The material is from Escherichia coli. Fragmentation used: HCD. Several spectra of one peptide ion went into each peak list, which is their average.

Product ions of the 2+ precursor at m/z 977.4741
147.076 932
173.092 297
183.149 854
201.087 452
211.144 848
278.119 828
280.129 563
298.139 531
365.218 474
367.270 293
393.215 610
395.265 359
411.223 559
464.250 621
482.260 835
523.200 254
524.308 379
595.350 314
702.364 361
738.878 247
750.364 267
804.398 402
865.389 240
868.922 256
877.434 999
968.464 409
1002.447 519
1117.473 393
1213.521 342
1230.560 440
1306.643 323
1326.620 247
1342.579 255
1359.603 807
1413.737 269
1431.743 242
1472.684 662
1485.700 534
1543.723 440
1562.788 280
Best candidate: EAPLAIELDHDKVMNMQ
Posterior probability: 0.99
Monoisotopic mass: 1952.9336 Da | Explained intensity: 83% | Protein: Large ribosomal subunit protein bL25 (rplY, P68919) | Location: 35-51 | Protein's organism: Escherichia coli | Order not fixed by the main ion series: E1-A2, K12-V13
Annotation:
y1	147.076
y2	278.119
y4	523.200
y6	750.364
y7	865.389
y8	1002.447
y9	1117.473
y10	1230.560
y11	1359.603
y12	1472.684
y13	1543.723
y15²⁺	877.434
b2	201.087
b3	298.139
b4	411.223
b5	482.260
b6	595.350
b13	1431.743
b14	1562.788
y11-NH3	1342.579
y15-NH3²⁺	868.922
b3-H2O	280.129
b4-H2O	393.215
b5-H2O	464.250
b13-H2O	1413.737
a2	173.092
parent-H2O²⁺	968.464
PL-CO internal	183.149
PL internal	211.144
PLAI internal	395.265
PLAIE internal	524.308